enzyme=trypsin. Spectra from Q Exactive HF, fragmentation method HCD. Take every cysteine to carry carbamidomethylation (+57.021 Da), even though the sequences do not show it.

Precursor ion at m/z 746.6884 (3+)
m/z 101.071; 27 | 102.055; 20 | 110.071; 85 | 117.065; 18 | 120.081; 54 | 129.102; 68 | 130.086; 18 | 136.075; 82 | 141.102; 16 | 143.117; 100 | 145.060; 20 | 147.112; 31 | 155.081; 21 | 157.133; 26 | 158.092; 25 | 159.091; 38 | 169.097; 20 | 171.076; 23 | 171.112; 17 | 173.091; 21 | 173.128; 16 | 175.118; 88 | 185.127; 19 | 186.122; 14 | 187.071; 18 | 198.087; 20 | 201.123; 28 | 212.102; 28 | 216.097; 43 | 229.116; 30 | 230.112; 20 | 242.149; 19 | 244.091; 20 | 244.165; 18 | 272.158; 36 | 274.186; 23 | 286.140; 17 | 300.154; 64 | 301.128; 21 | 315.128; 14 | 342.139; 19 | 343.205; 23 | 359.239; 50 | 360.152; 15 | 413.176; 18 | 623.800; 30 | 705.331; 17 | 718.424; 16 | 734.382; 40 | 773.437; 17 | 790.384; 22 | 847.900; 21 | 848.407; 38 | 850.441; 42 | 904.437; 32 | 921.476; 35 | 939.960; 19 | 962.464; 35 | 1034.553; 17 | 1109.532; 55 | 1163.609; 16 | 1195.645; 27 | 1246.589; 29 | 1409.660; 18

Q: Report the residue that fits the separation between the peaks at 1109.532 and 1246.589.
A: Taking the difference yields 137.057, in agreement with histidine (H), residue mass 137.059.

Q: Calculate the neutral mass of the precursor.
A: Evaluating 3 × (m/z − 1.00728) gives 2237.043 Da.

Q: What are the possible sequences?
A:
1. GSNTALDAVYHFNNPYDAIR, 99%

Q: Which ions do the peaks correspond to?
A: Imm-H at 110.071 | a2 at 117.065 | Imm-F at 120.081 | Imm-Y at 136.075 | int. AV-28 at 143.117 | b2 at 145.060 | int. TA-18 at 155.081 | int. AL-28 at 157.133 | y1-17 at 158.092 | int. AV at 171.112 | int. TA at 173.091 | y1 at 175.118 | int. AL at 185.127 | int. DA at 187.071 | int. NT-18 at 198.087 | int. LD-28 at 201.123 | int. NP at 212.102 | int. NT at 216.097 | int. LD at 229.116 | int. DAV at 286.140 | int. ALD at 300.154 | int. YH at 301.128 | b4-18 at 342.139 | y3 at 359.239 | b4 at 360.152 | b5-18 at 413.176 | y10^2 at 623.800 | y11^2 at 705.331 | y6 at 734.382 | y13^2 at 790.384 | y14^2 at 847.900 | y14^2 isotope at 848.407 | y15^2 at 904.437 | y16^2 at 939.960 | y8 at 962.464 | y9 at 1109.532 | y10 at 1246.589 | y11 at 1409.660

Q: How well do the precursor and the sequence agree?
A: The calculated value is m/z 746.6907, and the resulting error is -3.0 ppm.

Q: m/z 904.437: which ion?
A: The peak at m/z 904.437 comes from y15^2, that is, the last 15 residues (LDAVYHFNNPYDAIR), charge 2+.

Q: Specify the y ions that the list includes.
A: y1, y3, y6, y8, y9, y10, y11, y13, y14, y15 and y16.